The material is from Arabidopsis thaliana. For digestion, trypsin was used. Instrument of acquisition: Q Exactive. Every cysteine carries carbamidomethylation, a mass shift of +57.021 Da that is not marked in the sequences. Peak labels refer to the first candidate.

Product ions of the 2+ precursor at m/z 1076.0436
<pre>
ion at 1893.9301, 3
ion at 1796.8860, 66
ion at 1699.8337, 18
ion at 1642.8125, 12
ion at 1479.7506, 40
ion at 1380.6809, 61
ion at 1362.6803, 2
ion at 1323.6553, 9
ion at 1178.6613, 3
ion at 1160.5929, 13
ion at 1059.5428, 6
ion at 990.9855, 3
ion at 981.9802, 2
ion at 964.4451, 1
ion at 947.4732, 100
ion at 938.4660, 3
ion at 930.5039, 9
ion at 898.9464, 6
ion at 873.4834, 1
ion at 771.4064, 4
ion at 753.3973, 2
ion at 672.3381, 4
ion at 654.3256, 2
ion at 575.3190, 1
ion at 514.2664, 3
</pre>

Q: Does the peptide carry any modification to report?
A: No reportable modification.

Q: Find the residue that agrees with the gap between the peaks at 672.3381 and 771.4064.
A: The residue matching the gap of 99.0683 is valine (V), residue mass 99.0684.

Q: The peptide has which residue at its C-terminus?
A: R, arginine.

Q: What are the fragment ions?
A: PPGYV internal (514.2664), y5 (575.3190), b7-18 (654.3256), b7 (672.3381), b8-18 (753.3973), b8 (771.4064), y8 (873.4834), y17^2 (898.9464), y9 (930.5039), y18-18^2 (938.4660), y18^2 (947.4732), y19-18^2 (981.9802), y19^2 (990.9855), y10 (1059.5428), y11 (1160.5929), y12 (1323.6553), y13-18 (1362.6803), y13 (1380.6809), y14 (1479.7506), y15 (1642.8125), y16 (1699.8337), y17 (1796.8860), y18 (1893.9301)

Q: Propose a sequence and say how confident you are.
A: IGSPPGYVGYTEGGQLTEAVR [0.99]

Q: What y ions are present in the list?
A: y5, y8, y9, y10, y11, y12, y13, y14, y15, y16, y17, y18 and y19.

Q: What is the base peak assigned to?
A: The signal at m/z 947.4732 is annotated y18^2: the last 18 residues (PPGYVGYTEGGQLTEAVR), charge 2+.

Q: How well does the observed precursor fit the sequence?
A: The error is +3.8 ppm, given a calculated m/z of 1076.0395.

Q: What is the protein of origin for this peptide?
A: Chaperone protein ClpC1, chloroplastic (CLPC1, Q9FI56), residues 687 to 707 (not unique: other genes encoding it, 4).